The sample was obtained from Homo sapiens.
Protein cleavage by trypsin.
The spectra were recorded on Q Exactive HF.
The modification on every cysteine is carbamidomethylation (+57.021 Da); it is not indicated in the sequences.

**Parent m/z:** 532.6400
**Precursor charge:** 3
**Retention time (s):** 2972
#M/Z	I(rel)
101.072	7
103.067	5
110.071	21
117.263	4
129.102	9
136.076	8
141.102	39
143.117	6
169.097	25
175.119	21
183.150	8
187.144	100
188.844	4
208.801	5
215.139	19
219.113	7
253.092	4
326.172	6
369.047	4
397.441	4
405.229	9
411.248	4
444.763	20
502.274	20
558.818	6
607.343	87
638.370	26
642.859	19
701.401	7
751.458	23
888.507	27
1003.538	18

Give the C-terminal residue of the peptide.
Arginine, written R.

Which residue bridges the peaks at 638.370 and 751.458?
A gap of 113.088 fits leucine or isoleucine (L/I), residue mass 113.084.

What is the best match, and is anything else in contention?
- TLPAPLDHINLHVR (prob. 99%)

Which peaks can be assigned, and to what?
{"110.071": "imm. H", "141.102": "int. PA-28", "169.097": "int. PA", "175.119": "y1", "187.144": "a2", "215.139": "b2", "253.092": "int. DH", "326.172": "int. PLD", "411.248": "y3", "444.763": "y7^2", "502.274": "y8^2", "558.818": "y9^2", "607.343": "y10^2", "638.370": "y5", "642.859": "y11^2", "751.458": "y6", "888.507": "y7", "1003.538": "y8"}

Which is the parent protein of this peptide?
Maltase-glucoamylase (MGAM, O43451), residues 1699 to 1712.

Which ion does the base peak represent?
mz=187.144; ion=a2; description=the first 2 residues (TL), charge 1+, minus CO

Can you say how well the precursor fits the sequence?
The calculated m/z comes out at 532.6387, for an error of +2.4 ppm.